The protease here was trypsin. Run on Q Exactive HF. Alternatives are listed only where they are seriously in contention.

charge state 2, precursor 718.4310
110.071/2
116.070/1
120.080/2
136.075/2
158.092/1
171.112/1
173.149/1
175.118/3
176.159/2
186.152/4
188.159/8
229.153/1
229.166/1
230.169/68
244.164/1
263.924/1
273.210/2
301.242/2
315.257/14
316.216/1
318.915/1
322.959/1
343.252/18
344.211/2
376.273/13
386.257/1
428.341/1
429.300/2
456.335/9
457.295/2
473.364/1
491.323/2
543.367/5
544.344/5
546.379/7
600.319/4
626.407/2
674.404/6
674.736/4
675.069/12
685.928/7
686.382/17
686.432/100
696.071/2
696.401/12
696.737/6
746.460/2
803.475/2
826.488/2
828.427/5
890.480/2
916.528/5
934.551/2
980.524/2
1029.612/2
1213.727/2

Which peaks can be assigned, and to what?
686.432: precursor-CH4SO^2
230.169: cleaved tag
343.252: b1
315.257: a1
376.273: y1
456.335: b2
546.379: y3
916.528: y7-CH4SO
543.367: b3
826.488: b6-CH4SO
1029.612: y8-CH4SO
746.460: y5
626.407: b4-CH4SO
980.524: y7
890.480: b6
428.341: a2

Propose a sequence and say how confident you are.
(+229.16)-ILSM(+15.99)AEGIK(+229.16) - 0.99

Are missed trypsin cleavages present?
It has none.

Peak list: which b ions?
b1, b2, b3 and b6.